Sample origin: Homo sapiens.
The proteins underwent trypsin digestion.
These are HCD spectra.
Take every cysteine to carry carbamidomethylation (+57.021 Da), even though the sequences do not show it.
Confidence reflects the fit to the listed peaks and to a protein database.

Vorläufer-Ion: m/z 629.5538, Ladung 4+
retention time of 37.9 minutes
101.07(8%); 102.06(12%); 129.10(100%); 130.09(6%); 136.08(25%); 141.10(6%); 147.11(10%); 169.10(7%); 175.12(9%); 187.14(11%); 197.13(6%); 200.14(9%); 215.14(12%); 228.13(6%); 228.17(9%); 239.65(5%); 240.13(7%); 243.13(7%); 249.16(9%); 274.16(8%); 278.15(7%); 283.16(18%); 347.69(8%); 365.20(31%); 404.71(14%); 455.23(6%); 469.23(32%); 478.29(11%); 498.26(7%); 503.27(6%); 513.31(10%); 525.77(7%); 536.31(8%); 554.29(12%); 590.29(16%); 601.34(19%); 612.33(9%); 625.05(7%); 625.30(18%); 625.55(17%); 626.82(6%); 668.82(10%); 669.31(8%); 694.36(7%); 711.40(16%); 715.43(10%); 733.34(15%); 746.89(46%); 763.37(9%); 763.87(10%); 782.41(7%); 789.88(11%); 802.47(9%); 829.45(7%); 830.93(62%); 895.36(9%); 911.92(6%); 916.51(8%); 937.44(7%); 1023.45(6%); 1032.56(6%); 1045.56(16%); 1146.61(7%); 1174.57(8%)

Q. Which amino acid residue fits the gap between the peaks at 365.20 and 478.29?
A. Peak-to-peak difference 113.09; matches leucine or isoleucine (L/I), residue mass 113.08.

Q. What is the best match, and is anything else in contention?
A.
#1 RAHLSENELEALEKNDMEQMK [near certain, 99%]

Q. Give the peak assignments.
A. y1 147.11; y2 278.15; y7 895.36; y8 1023.45; y11++ 668.82; y12++ 733.34; y13++ 789.88; b3 365.20; b4 478.29; b4++ 239.65; b5++ 283.16; b6 694.36; b6++ 347.69; b7++ 404.71; b8 937.44; b8++ 469.23; b9++ 525.77; b10++ 590.29; y1-H2O 129.10; y1-NH3 130.09; b5-H2O++ 274.16; prec-H2O++++ 625.05; prec-NH3++++ 625.30; imm Q 101.07; imm E 102.06; prec-NH3++++ M+1 625.55

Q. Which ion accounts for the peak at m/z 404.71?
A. m/z 404.71 is labelled b7++, which refers to the first 7 residues (RAHLSEN), charge 2+.

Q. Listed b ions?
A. b3, b4, b5, b6, b7, b8, b9 and b10.

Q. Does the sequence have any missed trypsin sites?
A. The peptide has 2, after R1 and K14.

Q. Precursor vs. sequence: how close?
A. The error is +0.7 ppm relative to the theoretical m/z of 629.5533.